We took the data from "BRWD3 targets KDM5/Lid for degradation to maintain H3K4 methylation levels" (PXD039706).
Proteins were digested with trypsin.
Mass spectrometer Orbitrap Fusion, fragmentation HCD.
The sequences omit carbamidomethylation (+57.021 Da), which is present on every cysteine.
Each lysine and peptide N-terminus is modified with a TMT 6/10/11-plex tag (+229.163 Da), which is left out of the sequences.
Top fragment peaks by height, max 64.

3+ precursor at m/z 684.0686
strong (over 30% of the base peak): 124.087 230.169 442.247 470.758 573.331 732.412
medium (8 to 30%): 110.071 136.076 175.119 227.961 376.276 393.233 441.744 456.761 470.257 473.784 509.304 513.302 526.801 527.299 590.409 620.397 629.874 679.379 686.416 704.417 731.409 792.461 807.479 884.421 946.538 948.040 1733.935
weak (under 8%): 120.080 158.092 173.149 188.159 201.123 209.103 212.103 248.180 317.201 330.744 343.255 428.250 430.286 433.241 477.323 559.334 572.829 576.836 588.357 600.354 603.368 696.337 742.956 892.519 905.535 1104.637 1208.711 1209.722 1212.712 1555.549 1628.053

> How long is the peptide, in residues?
Residues: 13.

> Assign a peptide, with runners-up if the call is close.
TKEEAQLLLEVYR
Posterior probability: 0.99
Could also be: none

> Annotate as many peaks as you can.
y1 175.119; y5 679.379; y6 792.461; y9 1104.637; b4^2+ 473.784; b5^2+ 509.304; b6^2+ 573.331; b7^2+ 629.874; b8^2+ 686.416; b9^2+ 742.956; b10^2+ 807.479; y1-NH3 158.092; imm Y 136.076; cleaved tag 230.169

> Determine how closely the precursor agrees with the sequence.
Calculated m/z: 684.0698; error: -1.8 ppm.

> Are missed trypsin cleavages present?
No cut occurred after K2, so the count is 1.

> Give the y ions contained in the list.
y1, y5, y6 and y9.